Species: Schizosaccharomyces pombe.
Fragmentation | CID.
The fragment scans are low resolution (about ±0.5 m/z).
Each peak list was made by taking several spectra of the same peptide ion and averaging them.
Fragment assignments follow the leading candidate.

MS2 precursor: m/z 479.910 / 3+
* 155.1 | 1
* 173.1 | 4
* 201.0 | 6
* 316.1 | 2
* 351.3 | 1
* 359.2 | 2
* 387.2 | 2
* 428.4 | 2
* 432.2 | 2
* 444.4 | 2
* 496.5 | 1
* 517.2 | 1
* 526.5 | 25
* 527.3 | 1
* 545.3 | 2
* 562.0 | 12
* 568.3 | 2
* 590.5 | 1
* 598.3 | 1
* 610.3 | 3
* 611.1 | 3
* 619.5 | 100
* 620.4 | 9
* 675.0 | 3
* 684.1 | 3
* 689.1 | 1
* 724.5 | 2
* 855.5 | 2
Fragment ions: 359.2: y3 | 526.5: y9++ | 562.0: y10++ | 619.5: y11++ | 684.1: y12++ | 201.0: b2 | 316.1: b3 | 387.2: b4 | 610.3: y11-H2O++ | 675.0: y12-H2O++ | 173.1: a2
Peptide: AEDAPVMIDHAIR [99%]
Mods: none | Share of listed intensity explained: 83% | Bonds covered: 5 of 12 | Protein: Probable pyruvate decarboxylase Pdc101 (pdc101, Q92345) | Order not fixed by the main ion series: P5-H10, A11-R13